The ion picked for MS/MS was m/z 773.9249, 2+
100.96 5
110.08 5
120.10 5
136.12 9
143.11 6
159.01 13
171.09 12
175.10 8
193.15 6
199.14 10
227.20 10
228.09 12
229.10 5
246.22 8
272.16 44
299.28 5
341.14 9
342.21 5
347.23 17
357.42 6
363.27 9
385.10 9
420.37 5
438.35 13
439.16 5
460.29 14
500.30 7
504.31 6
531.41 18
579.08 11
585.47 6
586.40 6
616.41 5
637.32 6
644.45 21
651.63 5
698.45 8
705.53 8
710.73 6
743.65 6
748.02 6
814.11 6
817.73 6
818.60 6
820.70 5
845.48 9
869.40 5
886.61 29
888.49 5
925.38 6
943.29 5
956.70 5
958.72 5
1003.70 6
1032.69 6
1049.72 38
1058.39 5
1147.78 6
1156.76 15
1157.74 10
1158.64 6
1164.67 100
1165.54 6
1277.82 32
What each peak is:
341.14,y3
438.35,y4
698.45,y6
845.48,y7
1156.76,y10
579.08,y10(2+)
171.09,b2
228.09,b3
143.11,a2
363.27,a4
460.29,a5
110.08,imm. H
120.10,imm. F
136.12,imm. Y
439.16,y4 isotope
1157.74,y10 isotope
Ranking:
1. VAGYPTIFLFPHGK (0.90)
Mods: none; Formula: C77H111N17O17; Calculated monoisotopic mass: 1545.8344 Da; Intensity explained: 22%; Source protein: protein disulfide-isomerase (TGME49_224060, A0A125YVC1); Protein's organism: Toxoplasma gondii; Precursor neutral mass: 1545.835 Da

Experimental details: Sample species: Toxoplasma gondii. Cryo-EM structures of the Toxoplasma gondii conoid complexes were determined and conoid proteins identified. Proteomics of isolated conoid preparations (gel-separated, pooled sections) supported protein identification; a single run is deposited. The enzyme used for digestion was trypsin. Measured on Orbitrap Eclipse. Fragment m/z values are accurate only to about 0.5.